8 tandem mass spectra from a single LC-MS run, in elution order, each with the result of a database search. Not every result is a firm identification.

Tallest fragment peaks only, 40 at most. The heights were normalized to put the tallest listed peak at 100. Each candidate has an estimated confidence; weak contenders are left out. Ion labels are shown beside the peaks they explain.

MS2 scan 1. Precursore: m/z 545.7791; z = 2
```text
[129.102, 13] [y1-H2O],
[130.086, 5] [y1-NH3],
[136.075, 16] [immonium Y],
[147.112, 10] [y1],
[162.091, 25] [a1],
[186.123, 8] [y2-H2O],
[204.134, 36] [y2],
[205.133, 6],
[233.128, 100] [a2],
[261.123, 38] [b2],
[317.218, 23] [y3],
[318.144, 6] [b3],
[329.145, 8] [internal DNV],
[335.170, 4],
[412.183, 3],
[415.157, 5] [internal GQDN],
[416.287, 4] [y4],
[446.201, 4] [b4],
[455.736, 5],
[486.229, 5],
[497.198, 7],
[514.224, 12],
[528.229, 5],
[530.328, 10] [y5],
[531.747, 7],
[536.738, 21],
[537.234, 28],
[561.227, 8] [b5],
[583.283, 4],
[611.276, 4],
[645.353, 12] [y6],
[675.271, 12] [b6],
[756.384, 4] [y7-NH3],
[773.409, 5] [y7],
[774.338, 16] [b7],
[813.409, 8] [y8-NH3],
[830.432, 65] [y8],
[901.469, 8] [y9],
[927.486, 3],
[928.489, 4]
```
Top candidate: [Delta:H(2)C(2)]-YAGQDNVLGK
ID confidence: fairly confident

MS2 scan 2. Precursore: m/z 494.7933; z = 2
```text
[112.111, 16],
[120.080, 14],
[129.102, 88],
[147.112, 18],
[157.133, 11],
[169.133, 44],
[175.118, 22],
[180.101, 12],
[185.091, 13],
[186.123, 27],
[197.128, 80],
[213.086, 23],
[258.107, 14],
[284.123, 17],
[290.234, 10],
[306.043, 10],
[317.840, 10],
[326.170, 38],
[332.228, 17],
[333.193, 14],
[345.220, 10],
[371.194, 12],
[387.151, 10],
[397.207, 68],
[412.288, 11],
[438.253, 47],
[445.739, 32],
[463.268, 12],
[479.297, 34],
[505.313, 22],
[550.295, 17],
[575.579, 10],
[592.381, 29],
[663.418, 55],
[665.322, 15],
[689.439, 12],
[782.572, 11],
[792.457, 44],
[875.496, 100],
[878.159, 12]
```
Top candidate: unknown

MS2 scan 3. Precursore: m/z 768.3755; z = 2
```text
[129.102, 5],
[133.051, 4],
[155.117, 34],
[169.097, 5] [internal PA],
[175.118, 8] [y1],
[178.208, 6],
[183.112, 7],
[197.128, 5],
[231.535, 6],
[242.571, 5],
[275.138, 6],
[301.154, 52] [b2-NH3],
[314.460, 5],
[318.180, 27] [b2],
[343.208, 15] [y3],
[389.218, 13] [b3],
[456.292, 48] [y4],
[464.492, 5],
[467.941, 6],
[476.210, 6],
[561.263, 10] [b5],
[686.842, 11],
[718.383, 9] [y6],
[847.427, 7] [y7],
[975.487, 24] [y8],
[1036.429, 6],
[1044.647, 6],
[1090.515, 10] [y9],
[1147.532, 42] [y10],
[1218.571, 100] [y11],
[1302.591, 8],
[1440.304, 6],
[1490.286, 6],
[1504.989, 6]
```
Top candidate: [Delta:H(2)C(2)]-YKAGDQEFDLPAR
ID confidence: leaning

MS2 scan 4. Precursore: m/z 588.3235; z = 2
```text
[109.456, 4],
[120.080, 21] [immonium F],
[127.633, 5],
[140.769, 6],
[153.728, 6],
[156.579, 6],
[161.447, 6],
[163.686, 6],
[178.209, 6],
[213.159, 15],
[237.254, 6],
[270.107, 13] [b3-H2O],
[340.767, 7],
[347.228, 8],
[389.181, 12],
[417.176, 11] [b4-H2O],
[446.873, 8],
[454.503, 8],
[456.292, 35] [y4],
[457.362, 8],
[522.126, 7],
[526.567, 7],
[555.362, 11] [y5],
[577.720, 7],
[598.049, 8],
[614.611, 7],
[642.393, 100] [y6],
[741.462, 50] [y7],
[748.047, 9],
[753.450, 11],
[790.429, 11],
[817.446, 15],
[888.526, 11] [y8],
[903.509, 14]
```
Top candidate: EGTFVSVPARL
ID confidence: confident

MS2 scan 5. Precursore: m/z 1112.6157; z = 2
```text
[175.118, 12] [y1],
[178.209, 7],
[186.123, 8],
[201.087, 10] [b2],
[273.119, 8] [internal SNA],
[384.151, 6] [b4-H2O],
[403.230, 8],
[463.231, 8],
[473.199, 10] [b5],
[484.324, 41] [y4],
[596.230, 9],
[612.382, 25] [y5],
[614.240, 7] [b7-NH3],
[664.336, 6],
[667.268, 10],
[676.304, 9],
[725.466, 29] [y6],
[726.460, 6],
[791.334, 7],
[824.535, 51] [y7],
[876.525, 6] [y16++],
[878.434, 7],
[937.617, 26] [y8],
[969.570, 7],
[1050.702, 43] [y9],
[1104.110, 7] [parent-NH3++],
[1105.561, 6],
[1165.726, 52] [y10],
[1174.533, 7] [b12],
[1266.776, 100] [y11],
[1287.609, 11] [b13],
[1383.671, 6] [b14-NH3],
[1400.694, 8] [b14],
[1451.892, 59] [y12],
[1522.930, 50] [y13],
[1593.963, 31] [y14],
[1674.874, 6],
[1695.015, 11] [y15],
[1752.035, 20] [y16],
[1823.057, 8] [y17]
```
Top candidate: AESNAGTAAK[Carbamidomethyl]TDLIVIQPLVR
ID confidence: fairly confident

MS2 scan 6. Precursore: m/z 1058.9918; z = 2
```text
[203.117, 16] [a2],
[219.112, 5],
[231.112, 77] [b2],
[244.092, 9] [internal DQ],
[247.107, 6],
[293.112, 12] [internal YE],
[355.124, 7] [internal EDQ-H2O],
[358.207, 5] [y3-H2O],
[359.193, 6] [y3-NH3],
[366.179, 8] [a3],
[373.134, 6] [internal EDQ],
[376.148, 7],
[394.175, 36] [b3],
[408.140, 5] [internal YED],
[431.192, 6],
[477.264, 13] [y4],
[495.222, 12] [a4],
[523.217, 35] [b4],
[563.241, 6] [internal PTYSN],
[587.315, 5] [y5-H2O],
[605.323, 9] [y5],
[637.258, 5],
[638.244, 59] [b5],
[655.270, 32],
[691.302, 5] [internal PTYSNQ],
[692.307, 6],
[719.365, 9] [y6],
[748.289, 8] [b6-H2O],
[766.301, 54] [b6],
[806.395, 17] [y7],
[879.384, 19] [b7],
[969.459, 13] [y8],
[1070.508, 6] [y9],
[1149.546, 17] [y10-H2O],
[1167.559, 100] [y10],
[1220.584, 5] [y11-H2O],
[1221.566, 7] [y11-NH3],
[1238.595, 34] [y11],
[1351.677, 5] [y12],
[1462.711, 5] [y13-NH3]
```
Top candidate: [Delta:H(2)C(2)]-FGYEDQLAPTYSNQTQTK
ID confidence: fairly confident

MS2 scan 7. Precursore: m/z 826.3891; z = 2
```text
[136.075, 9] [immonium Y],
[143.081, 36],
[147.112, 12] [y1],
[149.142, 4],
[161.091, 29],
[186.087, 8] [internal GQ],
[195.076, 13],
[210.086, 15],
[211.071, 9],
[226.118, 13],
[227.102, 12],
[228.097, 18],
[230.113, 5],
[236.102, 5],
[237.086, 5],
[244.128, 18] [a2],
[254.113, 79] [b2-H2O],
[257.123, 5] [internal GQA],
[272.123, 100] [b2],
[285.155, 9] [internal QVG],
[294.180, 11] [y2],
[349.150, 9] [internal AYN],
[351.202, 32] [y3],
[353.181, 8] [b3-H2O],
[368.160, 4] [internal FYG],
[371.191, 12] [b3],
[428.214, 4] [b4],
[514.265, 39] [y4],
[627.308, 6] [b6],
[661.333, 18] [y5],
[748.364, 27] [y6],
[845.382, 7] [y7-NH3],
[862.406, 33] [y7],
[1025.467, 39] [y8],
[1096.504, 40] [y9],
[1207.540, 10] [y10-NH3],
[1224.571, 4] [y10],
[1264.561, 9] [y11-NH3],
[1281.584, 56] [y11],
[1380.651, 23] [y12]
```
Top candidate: [Acetyl]-TQVGQAYNSFYGFK
ID confidence: fairly confident

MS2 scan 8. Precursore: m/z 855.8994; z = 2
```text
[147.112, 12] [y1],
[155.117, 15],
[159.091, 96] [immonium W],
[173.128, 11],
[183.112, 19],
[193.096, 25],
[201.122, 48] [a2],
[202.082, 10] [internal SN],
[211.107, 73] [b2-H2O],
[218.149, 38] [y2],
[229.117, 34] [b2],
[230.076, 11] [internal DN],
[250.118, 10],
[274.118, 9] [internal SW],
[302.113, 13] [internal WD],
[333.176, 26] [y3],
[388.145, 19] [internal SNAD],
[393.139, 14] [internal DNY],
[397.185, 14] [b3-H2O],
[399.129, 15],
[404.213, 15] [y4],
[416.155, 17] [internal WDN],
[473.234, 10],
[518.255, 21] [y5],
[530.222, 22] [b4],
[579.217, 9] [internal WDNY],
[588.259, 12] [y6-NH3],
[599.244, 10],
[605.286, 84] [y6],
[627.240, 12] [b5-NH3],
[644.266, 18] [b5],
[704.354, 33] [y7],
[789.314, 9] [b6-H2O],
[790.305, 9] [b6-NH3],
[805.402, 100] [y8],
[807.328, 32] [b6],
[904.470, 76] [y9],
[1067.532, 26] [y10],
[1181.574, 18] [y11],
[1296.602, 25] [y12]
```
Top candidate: [Acetyl]-VSWDNYVTVSNADAK
ID confidence: fairly confident

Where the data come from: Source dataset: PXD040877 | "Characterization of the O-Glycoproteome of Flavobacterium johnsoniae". The sample derives from Flavobacterium johnsoniae UW101. Sample conditions: strain: UW101; extract: SDS-PAGE gel bands, trypsin digest. Protease for the digest: trypsin. The experiment used Orbitrap Fusion Lumos as its mass spectrometer.